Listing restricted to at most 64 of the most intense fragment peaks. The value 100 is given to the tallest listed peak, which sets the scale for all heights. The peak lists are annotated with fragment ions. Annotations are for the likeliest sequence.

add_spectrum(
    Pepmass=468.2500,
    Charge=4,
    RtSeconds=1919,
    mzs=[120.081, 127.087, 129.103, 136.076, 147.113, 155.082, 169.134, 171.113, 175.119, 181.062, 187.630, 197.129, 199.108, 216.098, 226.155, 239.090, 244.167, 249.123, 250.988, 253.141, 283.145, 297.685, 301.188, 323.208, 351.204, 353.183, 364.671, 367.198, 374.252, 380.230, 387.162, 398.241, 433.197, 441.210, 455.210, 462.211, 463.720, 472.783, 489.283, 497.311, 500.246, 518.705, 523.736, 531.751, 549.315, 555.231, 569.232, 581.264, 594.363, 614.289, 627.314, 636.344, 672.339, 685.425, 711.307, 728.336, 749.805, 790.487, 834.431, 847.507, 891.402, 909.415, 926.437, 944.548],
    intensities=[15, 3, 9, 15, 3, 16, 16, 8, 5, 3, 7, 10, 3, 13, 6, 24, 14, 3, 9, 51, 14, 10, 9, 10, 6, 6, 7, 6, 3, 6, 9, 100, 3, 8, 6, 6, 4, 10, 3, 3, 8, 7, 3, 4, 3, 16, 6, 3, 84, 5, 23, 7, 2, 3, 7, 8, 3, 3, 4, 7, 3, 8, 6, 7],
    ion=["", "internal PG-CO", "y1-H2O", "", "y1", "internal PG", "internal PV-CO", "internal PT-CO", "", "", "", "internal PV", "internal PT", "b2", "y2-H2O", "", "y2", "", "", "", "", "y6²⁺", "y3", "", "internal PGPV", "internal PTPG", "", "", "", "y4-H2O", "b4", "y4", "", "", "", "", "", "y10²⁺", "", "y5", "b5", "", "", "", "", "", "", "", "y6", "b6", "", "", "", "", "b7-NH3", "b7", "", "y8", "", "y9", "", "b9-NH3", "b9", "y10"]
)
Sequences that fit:
1) SQGNINNPTPGPVPVPGPK: firm, 99%
Modifications: none | Error: -1.9 ppm | Explained intensity: 58% | Bonds covered: 14 of 18 | Stretches of unproven order: S1-Q2, G3-N4, P8-T9, P12-V13

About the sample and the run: Sample organism: Homo sapiens. Protease: trypsin. These are HCD spectra.